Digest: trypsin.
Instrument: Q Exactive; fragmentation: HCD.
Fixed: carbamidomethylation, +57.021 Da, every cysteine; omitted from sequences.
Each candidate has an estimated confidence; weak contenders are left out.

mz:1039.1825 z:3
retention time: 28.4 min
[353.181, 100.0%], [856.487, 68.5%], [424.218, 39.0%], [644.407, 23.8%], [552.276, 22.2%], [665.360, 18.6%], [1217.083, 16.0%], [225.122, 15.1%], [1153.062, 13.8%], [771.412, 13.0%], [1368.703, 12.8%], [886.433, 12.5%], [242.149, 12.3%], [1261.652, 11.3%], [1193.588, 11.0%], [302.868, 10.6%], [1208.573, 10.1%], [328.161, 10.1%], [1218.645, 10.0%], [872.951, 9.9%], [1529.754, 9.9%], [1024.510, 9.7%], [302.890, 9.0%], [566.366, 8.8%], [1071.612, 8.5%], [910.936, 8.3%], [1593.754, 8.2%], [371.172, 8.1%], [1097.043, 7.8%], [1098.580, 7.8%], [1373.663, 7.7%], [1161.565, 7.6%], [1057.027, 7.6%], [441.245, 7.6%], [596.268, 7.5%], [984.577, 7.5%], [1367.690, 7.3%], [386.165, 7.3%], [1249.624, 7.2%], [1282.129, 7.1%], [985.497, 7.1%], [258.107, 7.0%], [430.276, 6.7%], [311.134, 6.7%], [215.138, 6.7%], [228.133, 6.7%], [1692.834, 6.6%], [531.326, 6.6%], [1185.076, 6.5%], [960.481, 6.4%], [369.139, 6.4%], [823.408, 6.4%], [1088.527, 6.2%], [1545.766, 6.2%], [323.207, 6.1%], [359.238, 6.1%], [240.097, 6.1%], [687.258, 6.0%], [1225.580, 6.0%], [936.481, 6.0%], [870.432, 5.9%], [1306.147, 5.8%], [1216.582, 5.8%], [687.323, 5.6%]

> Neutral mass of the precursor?
3114.526 Da, which is the difference m/z − 1.00728 multiplied by 3.

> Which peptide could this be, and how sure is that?
ELQAQLQEQQVQVEMDM[Oxidation]SKPDLTAALR [good, 95%]

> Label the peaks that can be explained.
b3-H2O (353.18), y8 (856.49), b4-H2O (424.22), y6 (644.41), b5-H2O (552.28), b6-H2O (665.36), y21^2 (1217.08), b2-H2O (225.12), y20^2 (1153.06), int. LQ (242.15), y21-NH3^2 (1208.57), int. QAQ (328.16), y11 (1218.65), y14-CH4SO (1529.75), y18^2 (1024.51), y10 (1071.61), y16^2 (910.94), y14 (1593.75), int. LQAQ (441.25), y9 (984.58), int. QEQ (386.17), int. QE (258.11), y4 (430.28), a2 (215.14), int. QV (228.13), y15 (1692.83), y5 (531.33), y17^2 (960.48), y19^2 (1088.53), y3 (359.24), int. QE-H2O (240.10)

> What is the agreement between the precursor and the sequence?
m/z calculated: 1039.1848. Resulting error: -2.2 ppm.

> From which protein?
Desmin (Des, P31001), residues 248 to 274.

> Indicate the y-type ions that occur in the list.
y3, y4, y5, y6, y8, y9, y10, y11, y14, y15, y16, y17, y18, y19, y20 and y21.